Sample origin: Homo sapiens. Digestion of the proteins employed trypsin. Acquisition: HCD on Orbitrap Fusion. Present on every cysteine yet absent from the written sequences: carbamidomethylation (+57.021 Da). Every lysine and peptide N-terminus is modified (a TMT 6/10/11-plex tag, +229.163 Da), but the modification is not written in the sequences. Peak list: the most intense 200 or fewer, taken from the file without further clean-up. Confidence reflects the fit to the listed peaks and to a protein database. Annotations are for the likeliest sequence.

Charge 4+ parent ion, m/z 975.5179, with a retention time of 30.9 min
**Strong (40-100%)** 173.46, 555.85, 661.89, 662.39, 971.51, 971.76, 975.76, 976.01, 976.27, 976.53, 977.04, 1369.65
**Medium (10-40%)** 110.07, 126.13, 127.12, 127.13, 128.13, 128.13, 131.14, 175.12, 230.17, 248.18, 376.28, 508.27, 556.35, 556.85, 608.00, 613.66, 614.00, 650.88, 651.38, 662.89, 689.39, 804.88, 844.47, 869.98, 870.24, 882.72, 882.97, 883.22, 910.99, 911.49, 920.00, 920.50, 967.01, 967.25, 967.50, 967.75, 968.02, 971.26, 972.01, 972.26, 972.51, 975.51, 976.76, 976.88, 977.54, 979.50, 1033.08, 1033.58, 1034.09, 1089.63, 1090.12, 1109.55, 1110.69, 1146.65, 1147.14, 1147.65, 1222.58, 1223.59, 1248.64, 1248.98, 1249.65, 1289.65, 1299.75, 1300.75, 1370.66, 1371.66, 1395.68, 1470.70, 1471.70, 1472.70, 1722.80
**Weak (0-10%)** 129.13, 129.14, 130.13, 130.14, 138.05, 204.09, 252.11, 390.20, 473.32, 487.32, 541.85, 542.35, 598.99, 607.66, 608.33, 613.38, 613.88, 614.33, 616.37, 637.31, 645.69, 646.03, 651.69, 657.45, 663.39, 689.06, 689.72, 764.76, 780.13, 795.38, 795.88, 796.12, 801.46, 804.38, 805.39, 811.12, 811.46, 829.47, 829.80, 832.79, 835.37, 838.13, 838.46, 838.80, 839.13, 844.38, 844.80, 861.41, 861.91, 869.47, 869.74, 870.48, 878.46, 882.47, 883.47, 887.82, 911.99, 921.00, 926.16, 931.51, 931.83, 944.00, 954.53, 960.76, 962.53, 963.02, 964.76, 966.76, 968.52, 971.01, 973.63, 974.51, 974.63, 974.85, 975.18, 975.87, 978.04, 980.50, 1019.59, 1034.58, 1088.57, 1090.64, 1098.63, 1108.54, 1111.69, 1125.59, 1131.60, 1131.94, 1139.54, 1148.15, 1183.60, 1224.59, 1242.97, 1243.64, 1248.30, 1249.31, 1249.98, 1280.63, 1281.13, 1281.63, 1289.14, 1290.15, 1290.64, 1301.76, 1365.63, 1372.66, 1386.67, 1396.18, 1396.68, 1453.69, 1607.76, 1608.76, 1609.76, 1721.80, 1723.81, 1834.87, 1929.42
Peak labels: 175.12 [y1+], 508.27 [y3+], 637.31 [y4+], 878.46 [y6+], 979.50 [y7+], 1108.54 [y8+], 1222.58 [y9+], 1369.65 [y10+], 1470.70 [y11+], 1607.76 [y12+], 804.38 [y12++], 1721.80 [y13+], 861.41 [y13++], 1834.87 [y14+], 1289.14 [y21++], 390.20 [b1+], 616.37 [b3+], 973.63 [b4+], 487.32 [b4++], 1110.69 [b5+], 555.85 [b5++], 661.89 [b7++], 869.47 [b11++], 920.00 [b12++], 613.66 [b12+++], 1033.08 [b14++], 689.06 [b14+++], 1089.63 [b15++], 1146.65 [b16++], 764.76 [b16+++], 795.38 [y12-H2O++], 1280.63 [y21-NH3++], 1386.67 [y23-NH3++], 910.99 [b12-H2O++], 971.01 [precursor-H2O++++], 971.26 [precursor-NH3++++], 975.51 [precursor++++], 252.11 [internal-NH], 110.07 [imm H], 230.17 [cleaved tag], 126.13 [reporter ion], 127.12 [reporter ion], 127.13 [reporter ion], 128.13 [reporter ion], 128.13 [reporter ion], 129.13 [reporter ion], 129.14 [reporter ion], 130.13 [reporter ion], 130.14 [reporter ion], 131.14 [reporter ion], 556.35 [b5++ isotope], 556.85 [b5++ 2nd isotope], 614.00 [b12+++ isotope], 614.33 [b12+++ 2nd isotope], 662.39 [b7++ isotope], 662.89 [b7++ 2nd isotope], 663.39 [b7++ 3rd isotope], 689.39 [b14+++ isotope], 689.72 [b14+++ 2nd isotope], 795.88 [y12-H2O++ isotope], 804.88 [y12++ isotope], 805.39 [y12++ 2nd isotope], 861.91 [y13++ isotope], 911.49 [b12-H2O++ isotope], 911.99 [b12-H2O++ 2nd isotope], 920.50 [b12++ isotope], 921.00 [b12++ 2nd isotope], 971.51 [precursor-NH3++++ isotope], 971.76 [precursor-NH3++++ 2nd isotope], 972.01 [precursor-NH3++++ 3rd isotope], 974.63 [b4+ isotope], 975.76 [precursor++++ isotope], 976.01 [precursor++++ 2nd isotope], 980.50 [y7+ isotope], 1033.58 [b14++ isotope], 1034.09 [b14++ 2nd isotope], 1034.58 [b14++ 3rd isotope], 1090.12 [b15++ isotope], 1109.55 [y8+ isotope], 1111.69 [b5+ isotope], 1147.14 [b16++ isotope], 1147.65 [b16++ 2nd isotope], 1148.15 [b16++ 3rd isotope], 1223.59 [y9+ isotope], 1224.59 [y9+ 2nd isotope], 1281.13 [y21-NH3++ isotope], 1281.63 [y21-NH3++ 2nd isotope], 1289.65 [y21++ isotope], 1290.15 [y21++ 2nd isotope], 1290.64 [y21++ 3rd isotope], 1370.66 [y10+ isotope], 1371.66 [y10+ 2nd isotope], 1372.66 [y10+ 3rd isotope], 1471.70 [y11+ isotope], 1472.70 [y11+ 2nd isotope], 1608.76 [y12+ isotope], 1609.76 [y12+ 2nd isotope], 1722.80 [y13+ isotope], 1723.81 [y13+ 2nd isotope]
Leading candidate: CIIKHPN[+0.9840]GTQETILLNHTFNETQIEWFR
Reliability: high
Alternative assignments: none close
PTMs: deamidation on N7 | Elemental formula: C170[13C]8H274N44[15N]2O50S | Precursor mass error: +4.7 ppm | Bond coverage: 19 of 27 | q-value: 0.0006 | Protein's organism: Homo sapiens | Measured neutral mass: 3898.042 Da